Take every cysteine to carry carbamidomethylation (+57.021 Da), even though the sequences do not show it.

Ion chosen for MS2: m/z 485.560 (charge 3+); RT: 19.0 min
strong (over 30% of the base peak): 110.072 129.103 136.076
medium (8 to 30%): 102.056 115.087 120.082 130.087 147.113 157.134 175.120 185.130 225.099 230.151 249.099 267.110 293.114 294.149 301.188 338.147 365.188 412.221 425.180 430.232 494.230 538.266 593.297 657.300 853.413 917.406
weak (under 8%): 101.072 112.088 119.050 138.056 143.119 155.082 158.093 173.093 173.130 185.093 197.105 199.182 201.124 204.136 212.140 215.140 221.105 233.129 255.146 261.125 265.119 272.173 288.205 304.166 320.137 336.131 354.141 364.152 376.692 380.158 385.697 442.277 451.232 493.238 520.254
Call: LAEHSPYYEAM[+15.9949]K [99%]
PTMs: oxidation on M11
Formula: C65H95N15O21S
Monoisotopic mass: 1453.6548 Da
Backbone bonds with an ion: 8 of 11
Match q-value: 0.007
From protein: Heat shock protein 75 kDa, mitochondrial (TRAP1, Q12931)
Protein positions: 507-518
Peptide ends: one end was not made by the enzyme
Order not shown by the fragments: L1-A2, E3-H4, P6-Y7
Annotation: {"102.056": "E immonium", "110.072": "H immonium", "129.103": "y1-H2O", "130.087": "y1-NH3", "136.076": "Y immonium", "147.113": "y1", "157.134": "a2", "185.093": "internal SP", "185.130": "b2", "197.105": "internal HS-CO", "225.099": "internal HS", "230.151": "y2-CH4SO", "233.129": "internal PY-CO", "249.099": "internal EH-H2O", "261.125": "internal PY", "265.119": "internal YE-CO", "267.110": "internal EH", "293.114": "internal YE", "294.149": "y2", "301.188": "y3-CH4SO", "320.137": "internal AEH-H2O", "336.131": "internal EHS-H2O", "338.147": "internal AEH", "354.141": "internal EHS", "364.152": "internal YEA", "365.188": "y3", "425.180": "internal AEHS", "430.232": "y4-CH4SO", "451.232": "b4", "494.230": "y4", "520.254": "b5-H2O", "538.266": "b5", "593.297": "y5-CH4SO", "657.300": "y5", "853.413": "y7-CH4SO", "917.406": "y7"}

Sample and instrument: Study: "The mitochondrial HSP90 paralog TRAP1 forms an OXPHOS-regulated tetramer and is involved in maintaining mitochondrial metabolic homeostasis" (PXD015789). Organism(s): Homo sapiens. Sample details: strain: HEK293T; material: mitochondrial lysate pull-down; treatment: bait: TRAP1 ΔStrap (hyperactive ATPase). Protein cleavage by trypsin. Precursors were fragmented using HCD; instrument: Q Exactive.